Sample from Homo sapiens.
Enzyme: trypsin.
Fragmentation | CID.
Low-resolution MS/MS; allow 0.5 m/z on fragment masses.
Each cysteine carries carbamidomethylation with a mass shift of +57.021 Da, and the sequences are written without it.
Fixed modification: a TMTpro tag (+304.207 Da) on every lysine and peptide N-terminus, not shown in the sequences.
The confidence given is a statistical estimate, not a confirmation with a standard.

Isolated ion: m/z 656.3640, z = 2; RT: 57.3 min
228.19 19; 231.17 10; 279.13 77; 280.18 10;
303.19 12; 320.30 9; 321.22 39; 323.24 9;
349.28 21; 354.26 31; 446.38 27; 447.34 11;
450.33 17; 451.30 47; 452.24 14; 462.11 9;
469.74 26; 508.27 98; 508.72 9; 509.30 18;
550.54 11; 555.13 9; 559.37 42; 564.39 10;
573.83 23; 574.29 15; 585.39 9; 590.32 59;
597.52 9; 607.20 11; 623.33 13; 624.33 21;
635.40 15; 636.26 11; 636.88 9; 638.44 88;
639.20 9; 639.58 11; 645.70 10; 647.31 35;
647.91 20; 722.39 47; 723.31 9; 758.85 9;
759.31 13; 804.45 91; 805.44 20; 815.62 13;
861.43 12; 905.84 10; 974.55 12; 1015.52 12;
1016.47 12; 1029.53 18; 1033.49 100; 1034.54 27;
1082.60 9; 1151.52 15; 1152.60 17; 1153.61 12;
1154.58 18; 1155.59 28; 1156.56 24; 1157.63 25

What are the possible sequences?
#1 GLDVDGIYR: highly likely

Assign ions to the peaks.
  451.30 y3 +IYR
  508.27 y4 +G
  623.33 y5 +D
  722.39 y6 +V
  590.32 b3 +GLD
  804.45 b5 +VD
  861.43 b6 +G
  974.55 b7 +I
  647.31 p-H2O 2+
  452.24 y3 isotope
  723.31 y6 isotope
  805.44 b5 isotope

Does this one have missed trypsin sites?
No.

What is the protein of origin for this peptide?
Rho GTPase-activating protein 9 (ARHGAP9, Q9BRR9), residues 570 to 578 (shared; other genes: 1).

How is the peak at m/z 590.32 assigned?
The peak at m/z 590.32 is the ion b3, which here means the first 3 residues (GLD), charge 1+.

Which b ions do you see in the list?
b3, b5, b6 and b7.